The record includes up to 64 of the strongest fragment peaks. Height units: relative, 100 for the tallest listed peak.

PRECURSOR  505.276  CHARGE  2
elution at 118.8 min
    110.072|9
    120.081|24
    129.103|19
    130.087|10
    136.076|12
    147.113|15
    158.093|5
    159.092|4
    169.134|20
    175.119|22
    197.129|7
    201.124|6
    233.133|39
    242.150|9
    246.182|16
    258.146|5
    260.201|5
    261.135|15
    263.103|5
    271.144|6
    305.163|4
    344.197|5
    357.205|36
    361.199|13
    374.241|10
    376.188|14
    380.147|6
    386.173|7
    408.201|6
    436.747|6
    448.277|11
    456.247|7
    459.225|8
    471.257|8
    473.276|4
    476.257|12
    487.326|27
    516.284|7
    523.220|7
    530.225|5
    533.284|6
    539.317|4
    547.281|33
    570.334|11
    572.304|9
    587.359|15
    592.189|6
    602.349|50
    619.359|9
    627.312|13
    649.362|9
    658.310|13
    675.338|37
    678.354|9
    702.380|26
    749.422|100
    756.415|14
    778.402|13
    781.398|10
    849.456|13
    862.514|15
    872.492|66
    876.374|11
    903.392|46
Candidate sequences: {"M(+15.99)LFDIQVK": 0.99}
PTMs: oxidation on M1
Cleavages seen: 7 of 7
From protein: Alpha-1,4 glucan phosphorylase (BN1205_094750, A0A125YFU7)
Taxon: Toxoplasma gondii
Observed mass: 1008.537 Da
Peaks accounted for:
    110.072|9 unassigned
    120.081|24 immonium F
    129.103|19 y1-H2O
    130.087|10 y1-NH3
    136.076|12 unassigned
    147.113|15 y1
    158.093|5 unassigned
    159.092|4 unassigned
    169.134|20 unassigned
    175.119|22 unassigned
    197.129|7 b2-CH4SO
    201.124|6 unassigned
    233.133|39 a2
    242.150|9 unassigned
    246.182|16 y2
    258.146|5 unassigned
    260.201|5 unassigned
    261.135|15 unassigned
    263.103|5 unassigned
    271.144|6 unassigned
    305.163|4 unassigned
    344.197|5 b3-CH4SO
    357.205|36 unassigned
    361.199|13 unassigned
    374.241|10 y3
    376.188|14 LFD internal
    380.147|6 unassigned
    386.173|7 unassigned
    408.201|6 b3
    436.747|6 unassigned
    448.277|11 unassigned
    456.247|7 DIQV internal
    459.225|8 b4-CH4SO
    471.257|8 unassigned
    473.276|4 parent-CH4SO^2+
    476.257|12 unassigned
    487.326|27 y4
    516.284|7 unassigned
    523.220|7 b4
    530.225|5 unassigned
    533.284|6 unassigned
    539.317|4 unassigned
    547.281|33 unassigned
    570.334|11 unassigned
    572.304|9 unassigned
    587.359|15 unassigned
    592.189|6 unassigned
    602.349|50 y5
    619.359|9 unassigned
    627.312|13 unassigned
    649.362|9 unassigned
    658.310|13 unassigned
    675.338|37 unassigned
    678.354|9 unassigned
    702.380|26 unassigned
    749.422|100 y6
    756.415|14 unassigned
    778.402|13 unassigned
    781.398|10 unassigned
    849.456|13 unassigned
    862.514|15 y7
    872.492|66 unassigned
    876.374|11 unassigned
    903.392|46 unassigned

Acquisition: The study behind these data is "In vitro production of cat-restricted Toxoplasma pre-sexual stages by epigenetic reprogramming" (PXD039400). Organisms in this study: Homo sapiens and Toxoplasma gondii RH. Recorded for this sample: strain: RH AP2XII-1 mAID / AP2XI-2 mAID; material: infected human foreskin fibroblast cells; genotype: AP2XII-1 and AP2XI-2 conditional double knockdown (auxin-inducible degron); treatment: indole-3-acetic acid (AP2 depletion); time: 48 h; medium: DMEM with 10% fetal bovine serum. Proteins were cut into peptides with trypsin. Acquired on Q Exactive HF.